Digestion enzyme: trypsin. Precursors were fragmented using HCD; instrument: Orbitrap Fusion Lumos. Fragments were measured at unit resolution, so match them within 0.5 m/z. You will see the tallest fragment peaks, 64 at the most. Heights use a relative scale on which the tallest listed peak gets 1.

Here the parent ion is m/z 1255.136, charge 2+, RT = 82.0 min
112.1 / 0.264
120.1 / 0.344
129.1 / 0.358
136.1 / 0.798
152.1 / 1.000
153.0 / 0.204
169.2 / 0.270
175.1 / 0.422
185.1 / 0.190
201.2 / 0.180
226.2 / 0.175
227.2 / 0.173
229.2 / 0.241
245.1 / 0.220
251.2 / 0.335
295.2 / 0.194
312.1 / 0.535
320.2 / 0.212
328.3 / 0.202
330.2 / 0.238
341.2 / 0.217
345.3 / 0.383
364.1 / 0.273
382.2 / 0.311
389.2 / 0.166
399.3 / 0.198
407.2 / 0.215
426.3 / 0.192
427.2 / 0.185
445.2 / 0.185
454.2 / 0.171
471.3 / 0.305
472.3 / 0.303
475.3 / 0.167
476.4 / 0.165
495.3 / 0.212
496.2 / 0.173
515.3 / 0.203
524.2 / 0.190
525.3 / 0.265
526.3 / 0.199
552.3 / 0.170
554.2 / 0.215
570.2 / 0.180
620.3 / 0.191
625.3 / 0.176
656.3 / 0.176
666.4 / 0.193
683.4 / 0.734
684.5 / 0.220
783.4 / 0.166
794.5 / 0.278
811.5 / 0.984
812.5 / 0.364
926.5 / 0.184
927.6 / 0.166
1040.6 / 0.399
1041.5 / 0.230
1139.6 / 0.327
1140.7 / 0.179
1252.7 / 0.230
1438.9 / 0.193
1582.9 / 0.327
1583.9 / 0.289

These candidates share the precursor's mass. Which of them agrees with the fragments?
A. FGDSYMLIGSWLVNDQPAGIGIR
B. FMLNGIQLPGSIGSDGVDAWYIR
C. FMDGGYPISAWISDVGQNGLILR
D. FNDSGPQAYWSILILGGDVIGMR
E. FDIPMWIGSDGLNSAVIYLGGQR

A, which is FGDSYMLIGSWLVNDQPAGIGIR. Match counts for b and y ions: 15 for A, 2 for B, 1 for C, 2 for D and 1 for E.

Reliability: 99%
Assignments: 136.1 = immonium Y, 175.1 = y1, 320.2 = b3, 328.3 = y3-NH3, 345.3 = y3, 389.2 = b4-H2O, 407.2 = b4, 515.3 = y5, 552.3 = b5-H2O, 570.2 = b5, 666.4 = y7-NH3, 683.4 = y7, 684.5 = y7 13C, 794.5 = y8-NH3, 811.5 = y8, 812.5 = y8 13C, 926.5 = y9, 1040.6 = y10, 1041.5 = y10 13C, 1139.6 = y11, 1140.7 = y11 13C, 1252.7 = y12, 1438.9 = y13, 1582.9 = y15, 1583.9 = y15 13C